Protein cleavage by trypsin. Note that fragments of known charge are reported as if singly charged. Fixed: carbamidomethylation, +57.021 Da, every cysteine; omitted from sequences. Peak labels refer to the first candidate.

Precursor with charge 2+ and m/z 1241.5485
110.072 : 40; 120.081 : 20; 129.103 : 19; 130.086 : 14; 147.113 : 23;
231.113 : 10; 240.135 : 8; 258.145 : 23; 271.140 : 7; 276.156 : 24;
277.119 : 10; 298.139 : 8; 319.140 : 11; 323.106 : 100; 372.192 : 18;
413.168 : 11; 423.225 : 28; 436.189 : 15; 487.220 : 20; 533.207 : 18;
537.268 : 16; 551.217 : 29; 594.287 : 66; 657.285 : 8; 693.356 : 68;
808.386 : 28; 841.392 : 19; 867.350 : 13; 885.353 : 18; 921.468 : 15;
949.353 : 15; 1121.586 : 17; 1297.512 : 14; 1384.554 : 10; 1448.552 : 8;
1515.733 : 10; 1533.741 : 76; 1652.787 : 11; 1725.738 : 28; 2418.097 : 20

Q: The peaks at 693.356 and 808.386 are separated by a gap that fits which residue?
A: For a gap of 115.030, the match is aspartate (D), with residue mass 115.027.

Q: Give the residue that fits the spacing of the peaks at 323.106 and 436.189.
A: gap=113.083; residue=leucine or isoleucine (L/I); residue mass=113.084

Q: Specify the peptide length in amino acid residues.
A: The peptide is 21 residues long.

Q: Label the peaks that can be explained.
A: [(147.11, "y1 +K"), (276.16, "y2 +E"), (423.23, "y3 +F"), (537.27, "y4 +N"), (594.29, "y5 +G"), (693.36, "y6 +V"), (808.39, "y7 +D"), (921.47, "y8 +L"), (1121.59, "y10 +SI"), (1533.74, "y14"), (323.11, "b2 +[+27.9949]-FM[+15.9949]"), (436.19, "b3 +I"), (551.22, "b4 +D"), (949.35, "b7 +CTH"), (1448.55, "b12"), (129.10, "y1-H2O"), (130.09, "y1-NH3"), (258.15, "y2-H2O"), (1515.73, "y14-H2O"), (1652.79, "y15-H2O"), (372.19, "b3-CH4SO"), (487.22, "b4-CH4SO"), (533.21, "b4-H2O"), (885.35, "b7-CH4SO"), (1297.51, "b11-CH4SO"), (1384.55, "b12-CH4SO"), (1725.74, "b15-CH4SO"), (271.14, "VGN internal"), (277.12, "FE internal"), (298.14, "PAE internal"), (319.14, "GNF internal"), (413.17, "PAED internal"), (110.07, "imm H"), (120.08, "imm F")]

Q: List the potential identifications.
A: [+27.9949]-FM[+15.9949]IDCTHPAEDSILDVGNFEK, probability 0.90